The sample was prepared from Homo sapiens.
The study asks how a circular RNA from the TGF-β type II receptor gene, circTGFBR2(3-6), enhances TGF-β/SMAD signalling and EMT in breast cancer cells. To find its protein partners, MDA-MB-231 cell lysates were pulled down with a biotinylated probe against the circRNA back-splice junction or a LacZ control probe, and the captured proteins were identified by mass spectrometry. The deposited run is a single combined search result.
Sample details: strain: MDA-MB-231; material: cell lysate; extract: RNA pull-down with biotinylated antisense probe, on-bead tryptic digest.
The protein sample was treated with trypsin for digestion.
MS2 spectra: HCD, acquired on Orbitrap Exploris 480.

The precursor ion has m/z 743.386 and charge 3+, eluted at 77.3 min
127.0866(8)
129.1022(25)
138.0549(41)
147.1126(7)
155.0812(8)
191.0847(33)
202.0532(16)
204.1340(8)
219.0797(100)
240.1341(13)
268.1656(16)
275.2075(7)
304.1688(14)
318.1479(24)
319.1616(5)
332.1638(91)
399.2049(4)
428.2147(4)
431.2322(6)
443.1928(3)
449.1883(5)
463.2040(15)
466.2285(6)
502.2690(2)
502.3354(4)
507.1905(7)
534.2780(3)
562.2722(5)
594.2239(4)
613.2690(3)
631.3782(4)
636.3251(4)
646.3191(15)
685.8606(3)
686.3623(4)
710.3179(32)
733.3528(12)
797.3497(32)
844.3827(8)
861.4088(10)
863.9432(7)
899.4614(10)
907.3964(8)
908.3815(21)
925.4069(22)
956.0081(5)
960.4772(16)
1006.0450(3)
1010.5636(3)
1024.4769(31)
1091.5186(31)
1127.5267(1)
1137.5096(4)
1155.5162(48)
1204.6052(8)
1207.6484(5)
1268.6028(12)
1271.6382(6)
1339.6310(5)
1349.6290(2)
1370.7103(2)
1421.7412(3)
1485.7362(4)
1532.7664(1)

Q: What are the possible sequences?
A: AM[+15.9949]VLALQDVNM[+15.9949]EHLENLKK
Chance of being right: 99%

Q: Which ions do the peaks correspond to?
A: 129.1022 = y1-H2O, 147.1126 = y1, 155.0812 = b2-CH4SO, 191.0847 = a2, 219.0797 = b2, 275.2075 = y2, 318.1479 = b3, 428.2147 = int ALQD, 431.2322 = b4, 502.2690 = b5, 502.3354 = y4, 631.3782 = y5, 636.3251 = y10(2+), 685.8606 = y11(2+), 686.3623 = y11(2+) isotope, 863.9432 = y14(2+), 899.4614 = y15(2+), 956.0081 = y16(2+), 1010.5636 = y8, 1207.6484 = y10-CH4SO, 1271.6382 = y10, 1370.7103 = y11, 1421.7412 = y12-CH4SO, 1485.7362 = y12